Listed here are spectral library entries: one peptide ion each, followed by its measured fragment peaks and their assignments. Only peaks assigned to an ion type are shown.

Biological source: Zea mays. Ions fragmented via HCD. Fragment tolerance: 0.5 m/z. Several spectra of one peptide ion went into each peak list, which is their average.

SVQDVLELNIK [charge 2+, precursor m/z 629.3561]
129.15	53	y1-H2O+
147.10	30	y1+
159.10	100	a2+
187.09	38	b2+
243.04	24	y2-NH3+
374.19	24	y3+
487.25	25	y4+
527.41	45	y9-H2O++
616.40	36	y5+
729.36	53	y6+
730.36	20	y6+ iso1
828.41	18	y7+
943.42	29	y8+
1071.50	21	y9+
Probability correct: 0.99

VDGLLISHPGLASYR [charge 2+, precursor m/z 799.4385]
215.08	10	b2+
272.06	36	b3+
357.16	29	a4+
385.13	21	b4+
470.20	10	a5+
494.31	8	y9++
498.22	16	b5+
499.19	5	b5+ iso1
607.53	15	y11++
666.34	8	y6+
692.57	21	y13++
703.35	6	b14-H2O++
746.33	11	y7-NH3+
763.39	100	y7+
764.37	44	y7+ iso1
790.54	9	precursor-H2O++
807.40	6	a8+
835.38	6	b8+
900.43	30	y8+
901.40	16	y8+ iso1
970.44	5	y9-NH3+
987.46	73	y9+
988.44	45	y9+ iso1
1100.53	39	y10+
1101.54	29	y10+ iso1
1213.62	17	y11+
1214.59	14	y11+ iso1
Probability correct: 0.99